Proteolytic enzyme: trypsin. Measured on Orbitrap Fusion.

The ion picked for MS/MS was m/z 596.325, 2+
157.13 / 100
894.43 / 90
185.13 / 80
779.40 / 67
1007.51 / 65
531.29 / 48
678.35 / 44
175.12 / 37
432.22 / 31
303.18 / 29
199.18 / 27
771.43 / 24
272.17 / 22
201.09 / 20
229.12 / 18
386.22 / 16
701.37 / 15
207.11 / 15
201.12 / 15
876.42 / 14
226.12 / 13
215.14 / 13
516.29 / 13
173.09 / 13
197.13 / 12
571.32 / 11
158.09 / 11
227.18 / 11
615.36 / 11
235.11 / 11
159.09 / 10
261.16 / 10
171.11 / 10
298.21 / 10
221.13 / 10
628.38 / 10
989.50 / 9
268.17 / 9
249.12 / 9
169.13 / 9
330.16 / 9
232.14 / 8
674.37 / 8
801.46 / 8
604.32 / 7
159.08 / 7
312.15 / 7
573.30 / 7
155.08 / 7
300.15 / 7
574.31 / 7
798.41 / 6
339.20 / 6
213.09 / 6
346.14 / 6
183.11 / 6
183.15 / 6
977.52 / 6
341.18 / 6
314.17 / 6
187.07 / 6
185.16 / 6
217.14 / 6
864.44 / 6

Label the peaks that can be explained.
157.13 → a2
158.09 → y1-NH3
173.09 → int. EA-CO
175.12 → y1
185.13 → b2
199.18 → int. LL-CO
201.09 → int. EA
201.12 → int. LD-CO
221.13 → int. TF-CO
227.18 → int. LL
229.12 → int. LD
232.14 → y2
249.12 → int. TF
298.21 → b3
300.15 → int. VEA
303.18 → y3
312.15 → int. LDT-H2O
330.16 → int. LDT
432.22 → y4
531.29 → y5
678.35 → y6
779.40 → y7
876.42 → y8-H2O
894.43 → y8
989.50 → y9-H2O
1007.51 → y9

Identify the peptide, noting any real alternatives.
ALLDTFVEAGR [90%]